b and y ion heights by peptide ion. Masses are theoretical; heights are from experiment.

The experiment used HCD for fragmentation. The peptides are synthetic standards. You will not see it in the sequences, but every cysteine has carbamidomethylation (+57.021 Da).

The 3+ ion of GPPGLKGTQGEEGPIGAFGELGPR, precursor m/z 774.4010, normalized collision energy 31
BEGIN PEAKS
155.08 = 28 "b2"
175.12 = 10 "y1"
252.13 = 4 "b3"
272.17 = 5 "y2"
309.16 = 5 "b4"
329.19 = 14 "y3"
422.24 = 15 "b5"
442.28 = 14 "y4"
511.77 = 6 "b11 2+"
550.33 = 6 "b6"
557.31 = 23 "y11 2+"
571.32 = 10 "y5"
576.29 = 8 "b12 2+"
585.82 = 6 "y12 2+"
604.80 = 15 "b13 2+"
607.36 = 5 "b7"
628.34 = 31 "y6"
653.33 = 10 "b14 2+"
708.40 = 2 "b8"
709.87 = 4 "b15 2+"
738.38 = 3 "b16 2+"
743.37 = 5 "y15 2+"
773.90 = 3 "b17 2+"
775.41 = 100 "y7"
836.46 = 6 "b9"
846.45 = 55 "y8"
893.48 = 8 "b10"
903.47 = 95 "y9"
950.48 = 5 "y19 2+"
1016.55 = 16 "y10"
1022.53 = 10 "b11"
1084.06 = 7 "y22 2+"
1113.61 = 25 "y11"
1151.57 = 15 "b12"
1170.63 = 16 "y12"
1208.59 = 26 "b13"
1299.67 = 6 "y13"
END PEAKS

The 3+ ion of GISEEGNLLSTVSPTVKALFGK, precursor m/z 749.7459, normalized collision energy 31
BEGIN PEAKS
147.11 = 12 "y1"
171.11 = 100 "b2"
204.13 = 33 "y2"
258.14 = 33 "b3"
351.20 = 30 "y3"
387.19 = 7 "b4"
432.27 = 3 "y8 2+"
464.29 = 11 "y4"
480.80 = 27 "y9 2+"
516.23 = 5 "b5"
524.31 = 31 "y10 2+"
535.32 = 18 "y5"
573.85 = 9 "y11 2+"
624.37 = 12 "y12 2+"
663.42 = 18 "y6"
667.89 = 63 "y13 2+"
724.43 = 65 "y14 2+"
762.49 = 5 "y7"
780.97 = 21 "y15 2+"
800.38 = 5 "b8"
837.99 = 13 "y16 2+"
863.53 = 7 "y8"
866.50 = 54 "y17 2+"
913.46 = 6 "b9"
931.03 = 45 "y18 2+"
960.59 = 72 "y9"
995.55 = 12 "y19 2+"
1039.06 = 62 "y20 2+"
1047.62 = 100 "y10"
1146.69 = 25 "y11"
1247.74 = 27 "y12"
1334.77 = 66 "y13"
1447.85 = 24 "y14"
1560.94 = 3 "y15"
END PEAKS

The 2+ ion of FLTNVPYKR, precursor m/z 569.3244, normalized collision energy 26
BEGIN PEAKS
175.12 = 10 "y1"
261.16 = 31 "b2"
331.70 = 2 "y5 2+"
362.21 = 8 "b3"
388.72 = 4 "y6 2+"
439.25 = 59 "y7 2+"
466.28 = 3 "y3"
476.25 = 6 "b4"
495.79 = 20 "y8 2+"
563.33 = 100 "y4"
575.32 = 14 "b5"
662.40 = 16 "y5"
776.44 = 32 "y6"
877.49 = 99 "y7"
990.57 = 5 "y8"
END PEAKS

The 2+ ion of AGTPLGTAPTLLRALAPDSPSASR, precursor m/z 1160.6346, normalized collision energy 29
BEGIN PEAKS
175.12 = 5 "y1"
262.15 = 1 "y2"
497.27 = 1 "b6"
517.27 = 4 "y5"
604.30 = 100 "y6"
669.36 = 2 "b8"
816.38 = 6 "y8"
826.46 = 3 "y16 2+"
861.98 = 1 "y17 2+"
887.42 = 3 "y9"
941.01 = 1 "y19 2+"
1000.51 = 1 "y10"
1046.08 = 2 "y21 2+"
1071.54 = 3 "y11"
1096.61 = 1 "y22 2+"
1249.73 = 1 "b13"
1433.85 = 1 "b15"
1504.88 = 5 "b16"
1716.96 = 35 "b18"
END PEAKS

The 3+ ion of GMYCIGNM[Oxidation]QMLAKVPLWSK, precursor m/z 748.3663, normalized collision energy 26
BEGIN PEAKS
147.11 = 2 "y1"
189.07 = 6 "b2"
234.14 = 4 "y2"
352.13 = 11 "b3"
420.22 = 3 "y3"
464.78 = 2 "y8 2+"
512.16 = 10 "b4"
521.33 = 3 "y9 2+"
533.31 = 1 "y4"
625.25 = 5 "b5"
630.36 = 18 "y5"
650.88 = 3 "y11 2+"
724.39 = 4 "y12 2+"
729.43 = 4 "y6"
781.42 = 12 "y13 2+"
809.93 = 100 "y14 2+"
857.52 = 3 "y7"
866.47 = 56 "y15 2+"
928.56 = 4 "y8"
946.48 = 42 "y16 2+"
1028.01 = 20 "y17 2+"
END PEAKS